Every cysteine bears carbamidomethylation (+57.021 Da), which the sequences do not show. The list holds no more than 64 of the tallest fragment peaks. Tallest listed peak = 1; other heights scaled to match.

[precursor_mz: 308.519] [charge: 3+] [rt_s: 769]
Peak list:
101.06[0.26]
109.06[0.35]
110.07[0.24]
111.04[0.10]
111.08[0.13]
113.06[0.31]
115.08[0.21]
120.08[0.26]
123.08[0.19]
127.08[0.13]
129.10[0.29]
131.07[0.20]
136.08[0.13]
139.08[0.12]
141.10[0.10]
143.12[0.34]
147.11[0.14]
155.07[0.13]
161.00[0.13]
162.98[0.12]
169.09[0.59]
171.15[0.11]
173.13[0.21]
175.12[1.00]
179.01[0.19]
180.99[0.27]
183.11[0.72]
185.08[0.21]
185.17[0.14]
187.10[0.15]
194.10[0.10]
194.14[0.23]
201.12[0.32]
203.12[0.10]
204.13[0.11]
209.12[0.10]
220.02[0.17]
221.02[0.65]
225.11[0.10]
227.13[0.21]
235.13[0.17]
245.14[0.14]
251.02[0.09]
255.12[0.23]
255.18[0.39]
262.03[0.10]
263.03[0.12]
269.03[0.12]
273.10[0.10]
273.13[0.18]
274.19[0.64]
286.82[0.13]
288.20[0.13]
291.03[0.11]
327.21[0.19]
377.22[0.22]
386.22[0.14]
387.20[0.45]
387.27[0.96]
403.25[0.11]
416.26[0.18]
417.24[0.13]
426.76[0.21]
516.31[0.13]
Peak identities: 175.12 y1 +R, 387.20 y3 +PD, 194.10 y3(2+), 377.22 y6(2+) +RPL, 426.76 y7(2+) +V, 327.21 b3 +AVR, 143.12 a2
Putative IDs:
1) AVRPLPDR (high, 95%)
PTMs: none
Bond coverage: 5 of 7
Species: Streptomyces albidoflavus
Termini: one end was not made by the enzyme
Residues whose order the peaks leave open: P4-L5, P6-D7

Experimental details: The sample was digested using trypsin. The mass spectrometer used was Orbitrap Exploris 480, with HCD as the fragmentation method.